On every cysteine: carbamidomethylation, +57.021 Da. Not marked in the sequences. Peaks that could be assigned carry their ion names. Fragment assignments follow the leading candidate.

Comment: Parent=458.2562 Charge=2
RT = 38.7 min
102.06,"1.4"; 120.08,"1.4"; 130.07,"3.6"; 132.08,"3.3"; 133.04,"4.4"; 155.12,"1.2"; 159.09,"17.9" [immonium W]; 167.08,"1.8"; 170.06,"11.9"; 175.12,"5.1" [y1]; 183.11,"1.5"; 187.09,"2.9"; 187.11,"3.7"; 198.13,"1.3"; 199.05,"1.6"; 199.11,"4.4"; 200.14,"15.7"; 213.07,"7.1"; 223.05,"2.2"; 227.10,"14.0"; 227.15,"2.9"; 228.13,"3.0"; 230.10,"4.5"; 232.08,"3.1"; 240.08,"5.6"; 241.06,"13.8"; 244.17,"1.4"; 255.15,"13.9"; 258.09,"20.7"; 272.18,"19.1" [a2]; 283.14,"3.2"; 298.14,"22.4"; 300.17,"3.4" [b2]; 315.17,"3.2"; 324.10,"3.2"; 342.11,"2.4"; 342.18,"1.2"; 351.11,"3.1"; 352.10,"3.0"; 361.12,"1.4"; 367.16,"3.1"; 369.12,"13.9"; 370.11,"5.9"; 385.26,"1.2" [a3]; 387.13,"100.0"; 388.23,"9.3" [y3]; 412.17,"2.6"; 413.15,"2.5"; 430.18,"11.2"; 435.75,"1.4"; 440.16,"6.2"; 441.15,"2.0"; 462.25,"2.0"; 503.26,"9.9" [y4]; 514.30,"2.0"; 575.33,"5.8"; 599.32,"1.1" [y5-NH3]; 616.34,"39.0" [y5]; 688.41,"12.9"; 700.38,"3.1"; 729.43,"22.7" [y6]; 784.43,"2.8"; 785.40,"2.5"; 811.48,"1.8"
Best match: WLLDNVR [99%]
Elemental formula: C42H66N12O11
Share of listed intensity explained: 25%
Bonds covered: 5 of 6
Measured neutral mass: 914.498 Da

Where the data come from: Sample organism: Homo sapiens. Experimental condition: strain: HEK-293T; material: cells; genotype: Flag-CDK4 overexpression; treatment: anti-Flag immunoprecipitation; time: 48 h after transfection; extract: Flag M2-agarose pull-down, SDS-PAGE. Protease: trypsin. Instrument: Orbitrap Fusion Lumos, HCD.